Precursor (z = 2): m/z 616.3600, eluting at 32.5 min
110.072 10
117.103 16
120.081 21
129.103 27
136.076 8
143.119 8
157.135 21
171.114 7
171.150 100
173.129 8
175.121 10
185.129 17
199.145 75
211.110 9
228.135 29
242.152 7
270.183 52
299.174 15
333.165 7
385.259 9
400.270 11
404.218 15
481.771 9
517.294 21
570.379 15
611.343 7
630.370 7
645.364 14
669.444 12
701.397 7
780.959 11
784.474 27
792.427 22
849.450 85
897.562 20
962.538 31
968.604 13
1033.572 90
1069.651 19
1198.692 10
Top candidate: VVALGFQLAEGK (0.99)
Monoisotopic mass: 1230.6972 Da | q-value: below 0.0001 | Protein match: Fructose-1,6-bisphosphate aldolase/phosphatase (fbp, A0A1M6EZI1) | Protein positions: 290-301
Explained peaks: {"171.150": "a2+", "1033.572": "y10+", "849.450": "y8+", "199.145": "b2+", "270.183": "b3+", "962.538": "y9+", "129.103": "y1-H2O+", "792.427": "y7+", "120.081": "immonium F", "517.294": "y5+", "157.135": "AL-CO internal", "185.129": "AL internal", "404.218": "y4+", "645.364": "y6+", "481.771": "y9++", "143.119": "VA-CO internal", "242.152": "QL internal", "171.114": "VA internal"}

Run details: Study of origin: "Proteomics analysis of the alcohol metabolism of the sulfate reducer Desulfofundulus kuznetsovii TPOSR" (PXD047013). Sampled organism(s): Desulfofundulus sp. TPOSR. Conditions of this sample: strain: TPOSR (DSM 110707); genome: GCF_011393055.1; material: cells; treatment: lactate (20 mM) as electron donor; time: mid-exponential phase. Enzymatic digestion was performed using trypsin. Mass spectrometer Orbitrap Exploris 480, fragmentation HCD.